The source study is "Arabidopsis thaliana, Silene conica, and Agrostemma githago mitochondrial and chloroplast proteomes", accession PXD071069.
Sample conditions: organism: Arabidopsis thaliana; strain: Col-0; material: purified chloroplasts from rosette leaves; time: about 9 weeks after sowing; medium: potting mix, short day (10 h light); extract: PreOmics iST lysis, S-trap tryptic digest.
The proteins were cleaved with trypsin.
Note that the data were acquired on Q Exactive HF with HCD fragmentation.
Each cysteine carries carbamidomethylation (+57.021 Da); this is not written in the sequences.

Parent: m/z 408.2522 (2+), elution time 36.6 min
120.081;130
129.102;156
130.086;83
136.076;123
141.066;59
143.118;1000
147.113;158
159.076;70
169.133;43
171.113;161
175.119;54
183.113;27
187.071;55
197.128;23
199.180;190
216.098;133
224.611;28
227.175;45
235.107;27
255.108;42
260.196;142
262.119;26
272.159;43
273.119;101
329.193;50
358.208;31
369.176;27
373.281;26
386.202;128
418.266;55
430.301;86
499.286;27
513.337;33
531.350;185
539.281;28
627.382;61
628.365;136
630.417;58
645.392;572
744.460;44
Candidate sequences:
1. AVNTGLLK	very strong
Formula: C36H66N10O11
Matched intensity: 84%
Bond coverage: 7 of 7
Observed mass: 814.490 Da
Residues whose order the peaks leave open: none
Fragment matches: 129.10 is y1-H2O, 130.09 is y1-NH3, 141.07 is TG-H2O internal, 143.12 is a2, 147.11 is y1, 159.08 is TG internal, 171.11 is b2, 199.18 is LL-CO internal, 216.10 is NT internal, 227.18 is LL internal, 255.11 is NTG-H2O internal, 260.20 is y2, 272.16 is TGL internal, 273.12 is NTG internal, 358.21 is a4, 369.18 is b4-NH3, 373.28 is y3, 386.20 is b4, 430.30 is y4, 513.34 is y5-H2O, 531.35 is y5, 539.28 is b6-NH3, 627.38 is y6-H2O, 628.37 is y6-NH3, 645.39 is y6, 744.46 is y7